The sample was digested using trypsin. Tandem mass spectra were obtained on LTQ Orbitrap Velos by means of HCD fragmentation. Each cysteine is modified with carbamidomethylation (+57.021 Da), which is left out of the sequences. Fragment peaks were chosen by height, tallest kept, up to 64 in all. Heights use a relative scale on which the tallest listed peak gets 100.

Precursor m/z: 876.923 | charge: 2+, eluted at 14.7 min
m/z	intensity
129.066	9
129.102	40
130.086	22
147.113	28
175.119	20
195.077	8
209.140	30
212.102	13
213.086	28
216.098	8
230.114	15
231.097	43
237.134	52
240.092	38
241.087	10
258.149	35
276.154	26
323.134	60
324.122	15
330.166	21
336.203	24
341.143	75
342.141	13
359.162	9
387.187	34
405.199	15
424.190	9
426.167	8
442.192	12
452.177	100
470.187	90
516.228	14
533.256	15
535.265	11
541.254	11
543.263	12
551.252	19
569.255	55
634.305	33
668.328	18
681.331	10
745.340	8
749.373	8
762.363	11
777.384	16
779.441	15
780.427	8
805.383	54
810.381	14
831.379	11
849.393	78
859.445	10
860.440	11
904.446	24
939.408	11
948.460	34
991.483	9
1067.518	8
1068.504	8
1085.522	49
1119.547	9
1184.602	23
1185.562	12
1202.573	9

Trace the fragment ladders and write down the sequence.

Precursor neutral mass is 1751.831 Da (m/z 876.923, charge state 2+).

y ions in order from the C-terminus, measured from water plus a proton (19.018):
y1 147.113: +128.095 = K
y2 276.154: +129.041 = E
y3 405.199: +129.045 = E
y4 533.256: +128.057 = Q
y5 634.305: +101.049 = T
y6 762.363: +128.058 = Q
y7 849.393: +87.030 = S
y8 948.460: +99.067 = V
y9 1085.522: +137.062 = H
y10 1184.602: +99.080 = V
Beyond the last y ion, up to the whole peptide (MH+): 568.24 = residues not identified by this step

b ladder as read from the N-terminus, with a proton (1.007) as the base:
b? 341.143: +340.136 = residues not identified by this step
b? 470.187: +129.044 = E
b? 569.255: +99.068 = V
b? 668.328: +99.073 = V
b? 805.383: +137.055 = H
b? 904.446: +99.063 = V
b? 991.483: +87.037 = S
b? 1119.547: +128.064 = Q

These steps get as far as <340.136>EVVHVSQTQEEK, leaving the gaps open.

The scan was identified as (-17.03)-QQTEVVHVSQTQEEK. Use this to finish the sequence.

340.136: (-17.03)-QQT, 340.138 by calculation
Total: 1751.833 Da calculated, 1751.831 Da from the precursor.

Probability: 99%
Marked peaks: 147.113 -> y1 | 276.154 -> y2 | 405.199 -> y3 | 533.256 -> y4 | 634.305 -> y5 | 762.363 -> y6 | 849.393 -> y7 | 948.460 -> y8 | 1085.522 -> y9 | 543.263 -> y9^2+ | 1184.602 -> y10 | 341.143 -> b3 | 470.187 -> b4 | 569.255 -> b5 | 668.328 -> b6 | 805.383 -> b7 | 904.446 -> b8 | 991.483 -> b9 | 1119.547 -> b10 | 129.102 -> y1-H2O | 130.086 -> y1-NH3 | 258.149 -> y2-H2O | 387.187 -> y3-H2O | 516.228 -> y4-NH3 | 745.340 -> y6-NH3 | 831.379 -> y7-H2O | 1067.518 -> y9-H2O | 1068.504 -> y9-NH3 | 323.134 -> b3-H2O | 324.122 -> b3-NH3 | 452.177 -> b4-H2O | 551.252 -> b5-H2O | 1202.573 -> b11-H2O | 212.102 -> a2 | 442.192 -> a4 | 777.384 -> a7 | 209.140 -> int VH-CO | 213.086 -> int TE-H2O | 216.098 -> int SQ | 230.114 -> int QT | 231.097 -> int TE | 237.134 -> int VH | 330.166 -> int TEV | 336.203 -> int VVH